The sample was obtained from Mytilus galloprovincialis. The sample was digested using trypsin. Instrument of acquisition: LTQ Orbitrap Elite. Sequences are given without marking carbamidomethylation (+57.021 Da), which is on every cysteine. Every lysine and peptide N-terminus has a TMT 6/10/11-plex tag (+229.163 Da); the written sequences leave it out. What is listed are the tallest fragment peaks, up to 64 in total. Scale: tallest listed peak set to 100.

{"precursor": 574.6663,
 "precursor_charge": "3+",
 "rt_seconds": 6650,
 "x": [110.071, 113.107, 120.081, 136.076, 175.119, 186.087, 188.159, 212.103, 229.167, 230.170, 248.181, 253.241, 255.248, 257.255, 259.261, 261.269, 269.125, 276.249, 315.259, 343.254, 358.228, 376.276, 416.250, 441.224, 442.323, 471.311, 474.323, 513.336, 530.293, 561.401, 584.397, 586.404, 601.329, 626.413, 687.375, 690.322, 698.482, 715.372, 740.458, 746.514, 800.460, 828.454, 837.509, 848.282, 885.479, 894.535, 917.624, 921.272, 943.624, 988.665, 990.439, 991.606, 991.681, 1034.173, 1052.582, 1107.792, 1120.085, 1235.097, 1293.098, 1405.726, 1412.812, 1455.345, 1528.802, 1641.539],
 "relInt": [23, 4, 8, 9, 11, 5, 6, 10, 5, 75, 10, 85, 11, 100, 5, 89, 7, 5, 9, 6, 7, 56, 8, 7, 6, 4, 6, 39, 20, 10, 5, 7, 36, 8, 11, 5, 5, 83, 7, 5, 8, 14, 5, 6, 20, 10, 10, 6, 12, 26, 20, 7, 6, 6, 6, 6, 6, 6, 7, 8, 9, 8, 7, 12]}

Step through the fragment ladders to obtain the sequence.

Precursor: m/z 574.6663; charge: 3+; neutral mass: 1720.977 Da.

Stepping through the y ions from the C-terminus, beginning from water plus a proton (19.018):
y1 376.276: +357.258 = K(+229.16)
y2 513.336: +137.060 = H
y3 626.413: +113.077 = L/I
y4 740.458: +114.045 = N
y5 837.509: +97.051 = P
y6 894.535: +57.026 = G
Last y ion to whole peptide (MH+): 827.45 = a gap, left open

Starting from a proton (1.007), the b series reads from the N-terminus:
b1 416.250: +415.243 = W with the terminal +229.16
b2 530.293: +114.043 = N
b3 601.329: +71.036 = A
b4 715.372: +114.043 = N
b5 828.454: +113.082 = L/I
b6 885.479: +57.025 = G

WNANIGPNLHK, calculated mass 1720.978 Da, is the peptide that was matched. The masses do not tell L from I, so that choice is not read from the ladders.

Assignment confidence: 0.99
Peak identities: [(715.37, "b4"), (230.17, "whole tag"), (376.28, "y1"), (513.34, "y2"), (601.33, "b3"), (110.07, "imm(H)"), (885.48, "b6"), (530.29, "b2"), (828.45, "b5"), (687.38, "a4"), (894.54, "y6"), (626.41, "y3"), (800.46, "a5"), (416.25, "b1"), (740.46, "y4"), (269.13, "internal GPN"), (837.51, "y5")]